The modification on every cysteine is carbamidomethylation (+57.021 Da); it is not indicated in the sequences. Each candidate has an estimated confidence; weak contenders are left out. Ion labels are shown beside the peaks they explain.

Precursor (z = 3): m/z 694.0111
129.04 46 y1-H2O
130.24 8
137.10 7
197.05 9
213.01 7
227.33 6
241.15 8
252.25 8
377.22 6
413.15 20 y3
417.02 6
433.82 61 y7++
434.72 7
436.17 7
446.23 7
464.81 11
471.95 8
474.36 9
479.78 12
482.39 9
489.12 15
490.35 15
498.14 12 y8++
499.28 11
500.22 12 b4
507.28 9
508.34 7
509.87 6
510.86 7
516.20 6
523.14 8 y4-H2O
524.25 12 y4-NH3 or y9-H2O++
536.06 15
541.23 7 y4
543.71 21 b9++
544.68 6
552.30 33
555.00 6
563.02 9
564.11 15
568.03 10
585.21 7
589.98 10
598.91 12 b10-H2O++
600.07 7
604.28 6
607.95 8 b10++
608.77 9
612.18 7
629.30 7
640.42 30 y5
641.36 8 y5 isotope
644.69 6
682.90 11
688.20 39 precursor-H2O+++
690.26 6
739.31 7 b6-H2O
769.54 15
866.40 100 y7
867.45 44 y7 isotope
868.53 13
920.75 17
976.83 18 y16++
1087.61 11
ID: KLEEKEEEAQPEVQHEK (confident)
Intensity explained: 52%
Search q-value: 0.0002
Protein's organism: Saccharomyces cerevisiae
Measured neutral mass: 2079.011 Da
Residues the ladder does not order: L2-E4, K5-A9, P11-E12, H15-K17

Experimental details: The analysed material came from Saccharomyces cerevisiae. Experimental condition: material: chromatin fraction. Digestion: trypsin. The measurements used Orbitrap Fusion as the mass spectrometer and HCD for fragmentation. The fragment scans are low resolution (about ±0.5 m/z).